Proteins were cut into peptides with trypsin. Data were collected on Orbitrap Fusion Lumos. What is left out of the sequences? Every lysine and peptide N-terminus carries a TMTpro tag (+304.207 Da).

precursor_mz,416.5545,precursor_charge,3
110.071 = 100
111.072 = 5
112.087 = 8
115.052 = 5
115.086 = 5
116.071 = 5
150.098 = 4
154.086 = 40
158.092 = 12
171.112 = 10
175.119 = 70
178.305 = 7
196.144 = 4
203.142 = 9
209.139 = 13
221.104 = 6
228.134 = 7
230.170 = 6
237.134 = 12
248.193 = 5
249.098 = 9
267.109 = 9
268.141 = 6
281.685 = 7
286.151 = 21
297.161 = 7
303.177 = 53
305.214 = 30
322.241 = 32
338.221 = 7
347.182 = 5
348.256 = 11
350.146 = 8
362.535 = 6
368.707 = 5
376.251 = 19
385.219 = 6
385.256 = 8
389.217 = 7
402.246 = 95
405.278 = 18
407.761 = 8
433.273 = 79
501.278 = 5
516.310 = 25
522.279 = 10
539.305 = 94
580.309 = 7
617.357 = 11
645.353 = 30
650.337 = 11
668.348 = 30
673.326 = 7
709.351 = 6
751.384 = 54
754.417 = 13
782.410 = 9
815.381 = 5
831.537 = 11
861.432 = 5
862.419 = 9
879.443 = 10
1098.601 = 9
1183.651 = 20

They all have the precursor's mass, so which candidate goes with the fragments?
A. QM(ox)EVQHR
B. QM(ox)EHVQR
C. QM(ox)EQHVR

Candidate B. Number of matched b and y ions: 7 for A, 9 for B and 7 for C.

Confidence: 99%
Interpreted peaks:
mz,ion
110.071,Imm-H
112.087,Imm-R-NH3
158.092,y1-NH3
175.119,y1
209.139,int(HV-CO)
228.134,int(VQ)
237.134,int(HV)
249.098,int(EH-H2O)
267.109,int(EH)
286.151,y2-NH3
303.177,y2
305.214,tag ion
385.219,y3-NH3
402.246,y3
405.278,a1
433.273,b1
516.310,b2-CH4SO
522.279,y4-NH3
539.305,y4
580.309,b2
645.353,b3-CH4SO
650.337,y5-H2O
668.348,y5
709.351,b3
751.384,y6-CH4SO
782.410,b4-CH4SO
815.381,y6